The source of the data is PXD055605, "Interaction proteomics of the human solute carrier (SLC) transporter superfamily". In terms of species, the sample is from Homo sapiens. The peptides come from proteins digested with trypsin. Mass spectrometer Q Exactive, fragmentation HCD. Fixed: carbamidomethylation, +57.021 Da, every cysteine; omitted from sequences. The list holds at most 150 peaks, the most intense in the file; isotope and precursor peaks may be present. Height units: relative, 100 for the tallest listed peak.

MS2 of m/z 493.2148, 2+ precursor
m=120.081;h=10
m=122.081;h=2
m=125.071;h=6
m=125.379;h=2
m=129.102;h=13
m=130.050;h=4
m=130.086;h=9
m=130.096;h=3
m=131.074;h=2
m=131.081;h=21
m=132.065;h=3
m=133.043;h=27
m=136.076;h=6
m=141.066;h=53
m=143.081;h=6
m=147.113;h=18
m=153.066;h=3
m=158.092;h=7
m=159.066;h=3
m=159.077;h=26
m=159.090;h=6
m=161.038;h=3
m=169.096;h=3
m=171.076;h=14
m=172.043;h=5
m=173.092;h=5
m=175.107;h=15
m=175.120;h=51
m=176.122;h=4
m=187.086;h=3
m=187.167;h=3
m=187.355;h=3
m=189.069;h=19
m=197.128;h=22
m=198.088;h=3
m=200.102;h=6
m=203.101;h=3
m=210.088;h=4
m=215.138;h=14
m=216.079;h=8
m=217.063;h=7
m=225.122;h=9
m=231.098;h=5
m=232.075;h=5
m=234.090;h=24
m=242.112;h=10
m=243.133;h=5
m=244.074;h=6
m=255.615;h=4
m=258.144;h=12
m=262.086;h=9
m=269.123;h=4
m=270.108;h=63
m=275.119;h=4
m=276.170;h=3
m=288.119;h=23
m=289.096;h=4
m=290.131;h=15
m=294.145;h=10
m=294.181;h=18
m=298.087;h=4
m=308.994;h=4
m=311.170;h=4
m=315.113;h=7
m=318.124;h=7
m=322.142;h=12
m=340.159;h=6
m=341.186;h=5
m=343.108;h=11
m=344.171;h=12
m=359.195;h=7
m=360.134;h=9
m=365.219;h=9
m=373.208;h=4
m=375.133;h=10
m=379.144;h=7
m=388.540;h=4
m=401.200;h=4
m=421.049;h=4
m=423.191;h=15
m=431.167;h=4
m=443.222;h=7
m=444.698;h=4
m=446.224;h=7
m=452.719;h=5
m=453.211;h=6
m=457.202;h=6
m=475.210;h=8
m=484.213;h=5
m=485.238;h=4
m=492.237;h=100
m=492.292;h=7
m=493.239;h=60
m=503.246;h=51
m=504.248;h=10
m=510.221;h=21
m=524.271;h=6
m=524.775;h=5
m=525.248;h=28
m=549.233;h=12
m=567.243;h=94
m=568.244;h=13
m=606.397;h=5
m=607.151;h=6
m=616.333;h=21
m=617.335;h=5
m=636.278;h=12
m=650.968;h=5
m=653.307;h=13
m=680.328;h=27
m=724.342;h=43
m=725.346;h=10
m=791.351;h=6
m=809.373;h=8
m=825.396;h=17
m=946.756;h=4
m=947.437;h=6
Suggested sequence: CTAQCAFK
Chance of being right: 99%
Next best: none
Mods: only the fixed ones
Theoretical neutral mass: 984.4157 Da
Mass error: -0.7 ppm
Intensity explained: 20%
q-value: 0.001
Neutral mass: 984.415 Da
Specificity: one end was not made by the enzyme
Peak annotations: 120.08 imm(F); 129.10 y1-H2O; 130.09 y1-NH3; 133.04 a1; 147.11 y1; 234.09 a2; 244.07 b2-H2O; 262.09 b2; 276.17 y2-H2O; 294.18 y2; 315.11 b3-H2O; 360.13 AQC internal; 365.22 y3; 379.14 CAF internal; 484.21 precursor-H2O++; 525.25 y4; 636.28 y5-NH3; 653.31 y5; 724.34 y6; 725.35 y6 M+1; 825.40 y7